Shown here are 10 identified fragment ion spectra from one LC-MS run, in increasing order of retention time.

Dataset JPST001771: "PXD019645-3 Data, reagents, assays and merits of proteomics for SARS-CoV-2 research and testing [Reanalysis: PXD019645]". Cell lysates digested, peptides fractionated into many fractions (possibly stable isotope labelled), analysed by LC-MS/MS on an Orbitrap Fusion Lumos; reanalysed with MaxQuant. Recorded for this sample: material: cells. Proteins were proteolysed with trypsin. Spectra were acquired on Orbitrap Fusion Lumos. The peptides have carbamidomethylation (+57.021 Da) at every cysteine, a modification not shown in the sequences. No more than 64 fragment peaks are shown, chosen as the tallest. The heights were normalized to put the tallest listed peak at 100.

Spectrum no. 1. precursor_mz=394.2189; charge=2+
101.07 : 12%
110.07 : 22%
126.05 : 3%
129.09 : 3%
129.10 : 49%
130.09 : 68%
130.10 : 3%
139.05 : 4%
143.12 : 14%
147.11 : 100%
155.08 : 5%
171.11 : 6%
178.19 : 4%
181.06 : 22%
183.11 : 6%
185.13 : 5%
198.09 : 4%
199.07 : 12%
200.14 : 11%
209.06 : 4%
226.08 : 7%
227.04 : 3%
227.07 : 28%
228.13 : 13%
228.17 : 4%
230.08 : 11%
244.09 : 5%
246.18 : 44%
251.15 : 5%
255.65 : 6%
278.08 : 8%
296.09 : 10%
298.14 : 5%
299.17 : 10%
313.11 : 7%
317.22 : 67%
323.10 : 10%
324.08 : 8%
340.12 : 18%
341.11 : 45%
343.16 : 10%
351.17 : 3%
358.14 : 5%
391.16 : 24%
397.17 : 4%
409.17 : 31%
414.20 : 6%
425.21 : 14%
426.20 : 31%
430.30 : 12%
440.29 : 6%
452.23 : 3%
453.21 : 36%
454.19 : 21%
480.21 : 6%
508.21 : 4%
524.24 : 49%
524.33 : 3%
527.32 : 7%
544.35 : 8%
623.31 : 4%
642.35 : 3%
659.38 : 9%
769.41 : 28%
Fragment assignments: a1 (101.07), y1-H2O (129.10), y1-NH3 (130.09), y1-H2O iso1 (130.10), int. AV-CO (143.12), y1 (147.11), int. AV (171.11), int. IA (185.13), int. NI-CO (200.14), b2-H2O (226.08), b2-NH3 (227.07), int. NI (228.13), y2-H2O (228.17), int. DN (230.08), b2 (244.09), y2 (246.18), int. NIA (299.17), y3 (317.22), b3-H2O (340.12), b3-NH3 (341.11), int. DNI (343.16), b3 (358.14), int. DNIA (414.20), y4 (430.30), b4-H2O (453.21), b4-NH3 (454.19), b5-H2O (524.24), y5-NH3 (527.32), y5 (544.35), b6-H2O (623.31), y6 (659.38)
Candidates, best first:
1. QDNIAVK - 99%
Elemental formula: C33H58N10O12
Precursor error: -0.4 ppm
Backbone bonds with an ion: 6 of 6
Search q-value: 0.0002

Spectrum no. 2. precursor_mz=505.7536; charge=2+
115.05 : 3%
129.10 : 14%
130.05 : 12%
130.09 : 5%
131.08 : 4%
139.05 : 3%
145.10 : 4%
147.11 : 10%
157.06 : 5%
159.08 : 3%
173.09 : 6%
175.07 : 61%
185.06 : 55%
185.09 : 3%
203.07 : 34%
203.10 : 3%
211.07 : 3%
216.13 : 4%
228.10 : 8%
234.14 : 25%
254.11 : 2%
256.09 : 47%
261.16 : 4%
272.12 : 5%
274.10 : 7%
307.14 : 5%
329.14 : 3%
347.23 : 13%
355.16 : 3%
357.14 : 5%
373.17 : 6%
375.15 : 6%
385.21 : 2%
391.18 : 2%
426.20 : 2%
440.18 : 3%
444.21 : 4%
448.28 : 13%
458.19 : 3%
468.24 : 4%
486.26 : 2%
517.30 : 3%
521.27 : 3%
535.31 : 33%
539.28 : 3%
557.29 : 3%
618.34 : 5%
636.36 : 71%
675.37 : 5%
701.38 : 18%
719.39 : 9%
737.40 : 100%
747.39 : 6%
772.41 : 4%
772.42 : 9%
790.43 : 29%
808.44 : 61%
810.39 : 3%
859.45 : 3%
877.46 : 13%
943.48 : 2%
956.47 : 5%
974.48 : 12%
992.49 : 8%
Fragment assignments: y1-H2O (129.10), y1-NH3 (130.09), int. SA-CO (131.08), int. AT-CO (145.10), y1 (147.11), int. SA (159.08), int. AT (173.09), a2 (175.07), b2-H2O (185.06), int. TT-H2O (185.09), b2 (203.07), int. TT (203.10), y2-H2O (216.13), y2 (234.14), b3-H2O (256.09), b3 (274.10), y3 (347.23), b4-H2O (357.14), b4 (375.15), int. TTST (391.18), y4 (448.28), b5-H2O (458.19), y5 (535.31), y6-H2O (618.34), y6 (636.36), y7-H2O (719.39), y7 (737.40), y8-H2O (790.43), y8 (808.44), y9-H2O (877.46)
Candidates, best first:
1. DSATTSTLSK - 99%
Elemental formula: C40H71N11O19
Precursor error: -0.1 ppm
Backbone bonds with an ion: 8 of 9
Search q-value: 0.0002

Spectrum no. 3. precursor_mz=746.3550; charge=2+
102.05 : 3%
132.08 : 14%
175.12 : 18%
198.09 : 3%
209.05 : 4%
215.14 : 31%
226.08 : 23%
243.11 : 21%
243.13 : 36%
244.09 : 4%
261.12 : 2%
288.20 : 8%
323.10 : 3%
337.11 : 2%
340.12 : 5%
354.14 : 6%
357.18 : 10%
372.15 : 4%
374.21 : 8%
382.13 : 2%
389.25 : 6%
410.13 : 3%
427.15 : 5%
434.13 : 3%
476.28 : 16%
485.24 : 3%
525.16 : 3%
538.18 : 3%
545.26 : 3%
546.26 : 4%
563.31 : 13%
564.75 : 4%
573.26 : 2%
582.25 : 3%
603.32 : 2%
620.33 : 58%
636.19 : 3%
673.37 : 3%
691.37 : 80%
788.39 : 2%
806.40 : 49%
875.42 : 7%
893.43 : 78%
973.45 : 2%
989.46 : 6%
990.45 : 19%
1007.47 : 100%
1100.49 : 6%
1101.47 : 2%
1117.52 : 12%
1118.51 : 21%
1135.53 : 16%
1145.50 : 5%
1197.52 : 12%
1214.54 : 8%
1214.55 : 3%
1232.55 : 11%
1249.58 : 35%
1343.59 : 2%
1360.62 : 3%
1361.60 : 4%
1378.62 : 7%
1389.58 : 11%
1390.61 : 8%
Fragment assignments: Imm-E (102.05), y1 (175.12), a2 (215.14), int. EN-H2O (226.08), int. NQ (243.11), b2 (243.13), int. EN (244.09), y2 (288.20), int. ENQ-H2O (354.14), int. ENQ (372.15), y3 (389.25), y4 (476.28), b4 (485.24), y5 (563.31), b5-NH3 (582.25), y6-NH3 (603.32), y6 (620.33), y7-H2O (673.37), y7 (691.37), y8-H2O (788.39), y8 (806.40), y9-H2O (875.42), y9 (893.43), y10-H2O (989.46), y10-NH3 (990.45), y10 (1007.47), y11-H2O (1117.52), y11-NH3 (1118.51), y11 (1135.53), y12-NH3 (1232.55), y12 (1249.58), y13-NH3 (1361.60), y13 (1378.62)
Candidates, best first:
1. IENQNSDAGSSTIR - 99%
Elemental formula: C58H98N20O26
Precursor error: -0.4 ppm
Backbone bonds with an ion: 13 of 13
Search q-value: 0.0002

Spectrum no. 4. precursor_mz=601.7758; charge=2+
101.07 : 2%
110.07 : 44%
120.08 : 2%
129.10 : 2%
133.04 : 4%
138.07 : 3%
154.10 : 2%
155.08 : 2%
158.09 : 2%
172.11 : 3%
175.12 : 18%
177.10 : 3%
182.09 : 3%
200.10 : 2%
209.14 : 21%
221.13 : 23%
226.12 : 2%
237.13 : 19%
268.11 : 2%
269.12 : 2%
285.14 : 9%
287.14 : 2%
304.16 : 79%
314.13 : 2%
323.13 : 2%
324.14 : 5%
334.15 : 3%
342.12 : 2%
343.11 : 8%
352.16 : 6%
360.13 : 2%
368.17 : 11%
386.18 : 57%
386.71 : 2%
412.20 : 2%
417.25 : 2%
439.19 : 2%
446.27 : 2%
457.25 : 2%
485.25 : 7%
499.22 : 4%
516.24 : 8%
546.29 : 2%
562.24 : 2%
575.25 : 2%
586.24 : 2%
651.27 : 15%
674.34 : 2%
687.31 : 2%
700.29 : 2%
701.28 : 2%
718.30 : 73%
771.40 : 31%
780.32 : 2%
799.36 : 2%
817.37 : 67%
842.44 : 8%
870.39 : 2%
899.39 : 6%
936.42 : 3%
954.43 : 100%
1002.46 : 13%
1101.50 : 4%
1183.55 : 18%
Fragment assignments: Imm-H (110.07), Imm-F (120.08), y1-NH3 (158.09), y1 (175.12), int. HV-CO (209.14), a2 (221.13), int. HV (237.13), y2-NH3 (287.14), y2 (304.16), int. HVD (352.16), b3-H2O (368.17), b3 (386.18), int. HVDS (439.19), a4 (457.25), b4 (485.25), y4-NH3 (499.22), y4 (516.24), y5-NH3 (586.24), b6 (687.31), y6-H2O (700.29), y6 (718.30), y7-H2O (799.36), y7 (817.37), b8 (899.39), y8-H2O (936.42), y8 (954.43), y9 (1101.50)
Candidates, best first:
1. TFHVDSPDER - 99%
Elemental formula: C51H75N15O19
Precursor error: +0.6 ppm
Backbone bonds with an ion: 7 of 9
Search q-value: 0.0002

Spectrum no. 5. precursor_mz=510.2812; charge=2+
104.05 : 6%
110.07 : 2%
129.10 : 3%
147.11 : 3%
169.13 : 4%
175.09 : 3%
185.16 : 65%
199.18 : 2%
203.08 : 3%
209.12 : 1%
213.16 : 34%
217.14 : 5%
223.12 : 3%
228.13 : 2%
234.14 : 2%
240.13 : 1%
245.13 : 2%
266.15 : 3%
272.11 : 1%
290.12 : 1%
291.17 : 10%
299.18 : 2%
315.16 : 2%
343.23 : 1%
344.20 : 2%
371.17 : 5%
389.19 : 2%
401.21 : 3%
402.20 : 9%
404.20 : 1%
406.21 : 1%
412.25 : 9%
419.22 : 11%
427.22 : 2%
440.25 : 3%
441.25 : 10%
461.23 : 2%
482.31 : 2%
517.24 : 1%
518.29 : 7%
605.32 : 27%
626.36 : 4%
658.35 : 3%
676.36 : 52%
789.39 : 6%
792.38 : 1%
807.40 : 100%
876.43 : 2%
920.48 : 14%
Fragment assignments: Imm-M (104.05), y1-H2O (129.10), y1 (147.11), int. MA-CO (175.09), a2 (185.16), int. MA (203.08), b2 (213.16), int. LM-CO (217.14), int. VQ (228.13), y2 (234.14), int. LM (245.13), int. MAS-H2O (272.11), int. MAS (290.12), y3 (291.17), int. SVQ (315.16), b3 (344.20), int. MASV (389.19), y4-H2O (401.21), y4-NH3 (402.20), y8²⁺ (404.20), y4 (419.22), y5 (518.29), y6 (605.32), y7-H2O (658.35), y7 (676.36), y8-H2O (789.39), y8 (807.40), y9 (920.48)
Candidates, best first:
1. VLMASVQGSK - 99%
Elemental formula: C43H78N12O14S
Precursor error: -0.3 ppm
Backbone bonds with an ion: 9 of 9
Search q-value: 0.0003

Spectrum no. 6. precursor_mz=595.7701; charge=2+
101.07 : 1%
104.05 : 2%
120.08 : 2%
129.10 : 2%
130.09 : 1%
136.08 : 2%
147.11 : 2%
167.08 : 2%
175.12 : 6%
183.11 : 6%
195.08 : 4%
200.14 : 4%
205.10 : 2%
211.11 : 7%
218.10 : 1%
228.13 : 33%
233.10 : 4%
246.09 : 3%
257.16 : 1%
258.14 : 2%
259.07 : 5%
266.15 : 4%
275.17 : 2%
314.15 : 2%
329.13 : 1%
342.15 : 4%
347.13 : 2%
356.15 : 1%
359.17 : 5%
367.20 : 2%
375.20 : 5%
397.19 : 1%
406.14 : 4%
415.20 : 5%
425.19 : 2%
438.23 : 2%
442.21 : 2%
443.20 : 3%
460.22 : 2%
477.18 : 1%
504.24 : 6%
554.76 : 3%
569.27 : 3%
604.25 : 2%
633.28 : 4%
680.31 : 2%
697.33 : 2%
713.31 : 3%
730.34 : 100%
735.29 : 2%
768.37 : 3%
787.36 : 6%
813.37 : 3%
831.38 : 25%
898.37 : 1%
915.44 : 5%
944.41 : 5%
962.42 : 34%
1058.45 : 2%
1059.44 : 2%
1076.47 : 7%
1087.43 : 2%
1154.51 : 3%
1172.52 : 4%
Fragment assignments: a1 (101.07), Imm-M (104.05), Imm-F (120.08), y1-H2O (129.10), y1-NH3 (130.09), Imm-Y (136.08), y1 (147.11), y2-H2O (257.16), y2-NH3 (258.14), b2-NH3 (259.07), y2 (275.17), b3-NH3 (406.14), y3 (438.23), b4-NH3 (477.18), y4 (569.27), b5-H2O (604.25), y5-NH3 (680.31), y5 (697.33), b6-H2O (735.29), y6 (768.37), y7 (915.44)
Candidates, best first:
1. QM[+15.9949]FAQMYQK - 90%
Elemental formula: C52H79N13O15S2
Precursor error: -0.3 ppm
Backbone bonds with an ion: 7 of 8
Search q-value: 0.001

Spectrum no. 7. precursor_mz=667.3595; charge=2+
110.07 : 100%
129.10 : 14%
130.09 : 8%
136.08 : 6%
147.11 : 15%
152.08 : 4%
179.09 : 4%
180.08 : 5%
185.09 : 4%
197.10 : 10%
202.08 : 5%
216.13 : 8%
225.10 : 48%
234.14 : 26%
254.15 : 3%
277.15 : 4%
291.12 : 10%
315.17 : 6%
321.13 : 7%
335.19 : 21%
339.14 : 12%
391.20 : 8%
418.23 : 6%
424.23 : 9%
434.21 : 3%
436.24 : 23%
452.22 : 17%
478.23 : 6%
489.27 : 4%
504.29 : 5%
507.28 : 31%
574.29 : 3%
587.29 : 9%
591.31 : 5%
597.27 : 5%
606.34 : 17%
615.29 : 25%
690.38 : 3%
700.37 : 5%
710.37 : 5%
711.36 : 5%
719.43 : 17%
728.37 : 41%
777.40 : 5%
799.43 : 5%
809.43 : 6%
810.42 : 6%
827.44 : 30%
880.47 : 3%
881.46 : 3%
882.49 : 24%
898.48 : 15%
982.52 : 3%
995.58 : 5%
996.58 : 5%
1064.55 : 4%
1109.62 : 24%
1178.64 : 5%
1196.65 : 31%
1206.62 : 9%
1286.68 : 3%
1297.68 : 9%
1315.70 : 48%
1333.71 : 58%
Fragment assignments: Imm-H (110.07), y1-H2O (129.10), y1-NH3 (130.09), Imm-Y (136.08), y1 (147.11), a2 (197.10), int. SN (202.08), y2-H2O (216.13), b2 (225.10), y2 (234.14), int. LY (277.15), int. SNL (315.17), b3-H2O (321.13), y3 (335.19), b3 (339.14), int. NLY (391.20), y4-H2O (418.23), a4 (424.23), b4-H2O (434.21), y4 (436.24), b4 (452.22), int. SNLY (478.23), y5-H2O (489.27), y5 (507.28), a5 (587.29), b5-H2O (597.27), y6 (606.34), b5 (615.29), b6-H2O (710.37), y7 (719.43), b6 (728.37), b7-H2O (809.43), b7 (827.44), b8-H2O (880.47), y8 (882.49), b8 (898.48), y9 (995.58), y9 iso1 (996.58), y10 (1109.62), y11-H2O (1178.64), y11 (1196.65), parent (1333.71)
Candidates, best first:
1. HSNLYLVATTSK - 99%
Elemental formula: C59H96N16O19
Precursor error: +0.5 ppm
Backbone bonds with an ion: 11 of 11
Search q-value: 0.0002

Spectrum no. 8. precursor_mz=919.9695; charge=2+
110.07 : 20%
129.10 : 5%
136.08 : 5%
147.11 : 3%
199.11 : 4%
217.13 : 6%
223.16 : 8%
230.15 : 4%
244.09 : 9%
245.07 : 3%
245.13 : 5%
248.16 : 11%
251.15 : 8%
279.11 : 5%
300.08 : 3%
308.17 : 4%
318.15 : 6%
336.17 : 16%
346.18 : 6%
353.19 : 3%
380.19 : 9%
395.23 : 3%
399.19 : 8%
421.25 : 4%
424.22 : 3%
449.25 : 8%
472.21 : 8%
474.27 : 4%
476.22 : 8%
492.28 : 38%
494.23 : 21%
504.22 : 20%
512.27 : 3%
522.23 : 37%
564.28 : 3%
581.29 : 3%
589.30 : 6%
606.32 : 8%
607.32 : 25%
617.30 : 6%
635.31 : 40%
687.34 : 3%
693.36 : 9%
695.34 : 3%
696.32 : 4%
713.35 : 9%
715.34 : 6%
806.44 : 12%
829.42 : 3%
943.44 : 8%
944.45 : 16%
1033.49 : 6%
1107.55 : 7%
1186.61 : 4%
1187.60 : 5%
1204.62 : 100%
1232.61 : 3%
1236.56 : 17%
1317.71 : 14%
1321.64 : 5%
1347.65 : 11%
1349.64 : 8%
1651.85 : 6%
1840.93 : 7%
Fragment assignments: Imm-H (110.07), y1-H2O (129.10), y1 (147.11), int. PT (199.11), int. PF-CO (217.13), int. HL-CO (223.16), y2-H2O (230.15), int. PF (245.13), y2 (248.16), int. HL (251.15), int. PTH-H2O (318.15), int. PTH (336.17), int. PFT (346.18), y3 (395.23), int. PSVD (399.19), int. PTHL (449.25), y4-H2O (474.27), y4 (492.28), a5 (494.23), b5-H2O (504.22), int. PSVDL (512.27), b5 (522.23), y5-NH3 (589.30), y5 (606.32), a6 (607.32), b12²⁺ (617.30), b6 (635.31), y6 (693.36), y7 (806.44), b10 (1033.49), y11-H2O (1186.61), y11-NH3 (1187.60), y11 (1204.62), y12 (1317.71), b13 (1347.65)
Candidates, best first:
1. DAPTHLPSVDLSNPFTK - 99%
Elemental formula: C82H127N21O27
Precursor error: +1.9 ppm
Backbone bonds with an ion: 9 of 16
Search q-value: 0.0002

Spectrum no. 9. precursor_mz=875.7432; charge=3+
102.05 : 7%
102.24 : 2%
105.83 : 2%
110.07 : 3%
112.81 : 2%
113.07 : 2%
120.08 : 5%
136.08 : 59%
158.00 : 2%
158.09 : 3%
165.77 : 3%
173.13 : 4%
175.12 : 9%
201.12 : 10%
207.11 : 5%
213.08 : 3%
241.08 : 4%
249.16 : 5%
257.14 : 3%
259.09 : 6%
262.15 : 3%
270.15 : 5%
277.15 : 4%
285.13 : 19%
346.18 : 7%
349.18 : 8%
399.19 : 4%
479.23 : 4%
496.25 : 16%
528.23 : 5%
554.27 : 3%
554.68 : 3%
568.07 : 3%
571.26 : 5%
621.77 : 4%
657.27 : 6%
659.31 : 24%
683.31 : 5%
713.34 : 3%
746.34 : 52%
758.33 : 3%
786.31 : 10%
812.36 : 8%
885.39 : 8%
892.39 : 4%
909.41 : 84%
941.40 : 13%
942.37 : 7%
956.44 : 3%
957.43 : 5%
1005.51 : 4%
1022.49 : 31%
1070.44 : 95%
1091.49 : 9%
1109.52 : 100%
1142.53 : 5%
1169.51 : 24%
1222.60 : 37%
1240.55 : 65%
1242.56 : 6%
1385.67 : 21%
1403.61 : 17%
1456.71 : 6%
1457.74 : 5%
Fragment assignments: Imm-E (102.05), Imm-H (110.07), Imm-F (120.08), Imm-Y (136.08), y1-NH3 (158.09), int. IS-CO (173.13), y1 (175.12), int. IS (201.12), int. EE-H2O (241.08), int. YI-CO (249.16), a2 (257.14), int. EE (259.09), y2 (262.15), int. PAT (270.15), int. YI (277.15), b2 (285.13), y3 (349.18), int. PATE (399.19), y4-NH3 (479.23), y4 (496.25), int. PATEE (528.23), b5 (554.27), int. PATEEE (657.27), y5 (659.31), b6 (683.31), y6 (746.34), b7 (812.36), y7-NH3 (892.39), y7 (909.41), b8 (941.40), y8 (1022.49), b9 (1070.44), y9 (1109.52), b10 (1169.51), y10 (1222.60), b11 (1240.55), y11 (1385.67), b12 (1403.61), y12 (1456.71)
Candidates, best first:
1. FHPATEEEEVAYISLYSYFSSR - 99%
Elemental formula: C121H169N27O39
Precursor error: +0.3 ppm
Backbone bonds with an ion: 18 of 21
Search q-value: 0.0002

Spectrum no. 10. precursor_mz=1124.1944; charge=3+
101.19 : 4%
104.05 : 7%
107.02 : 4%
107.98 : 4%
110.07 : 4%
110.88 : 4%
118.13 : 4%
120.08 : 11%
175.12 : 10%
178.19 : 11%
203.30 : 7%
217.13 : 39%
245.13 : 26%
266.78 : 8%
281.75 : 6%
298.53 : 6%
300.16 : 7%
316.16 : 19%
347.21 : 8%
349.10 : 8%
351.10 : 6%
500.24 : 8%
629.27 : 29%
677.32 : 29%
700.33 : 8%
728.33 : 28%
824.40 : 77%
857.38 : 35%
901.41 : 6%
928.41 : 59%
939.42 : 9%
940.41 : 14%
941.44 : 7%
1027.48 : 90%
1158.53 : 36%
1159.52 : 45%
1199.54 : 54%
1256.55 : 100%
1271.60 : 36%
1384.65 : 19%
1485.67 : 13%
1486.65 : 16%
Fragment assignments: Imm-M (104.05), Imm-H (110.07), Imm-F (120.08), y1 (175.12), int. PF-CO (217.13), int. PF (245.13), int. VEA (300.16), int. PFA (316.16), y3 (347.21), b6 (629.27), y7 (677.32), b7 (728.33), y8 (824.40), b8 (857.38), b9 (928.41), y9 (939.42), b10 (1027.48), b11 (1158.53), y11 (1199.54), y12 (1256.55), b12 (1271.60), y14 (1485.67)
Candidates, best first:
1. AFSDAHVEAVMILGEPFATQGPYDFGSGETAR - 90%
Elemental formula: C150H220N38O49S
Precursor error: +0.0 ppm
Backbone bonds with an ion: 15 of 31
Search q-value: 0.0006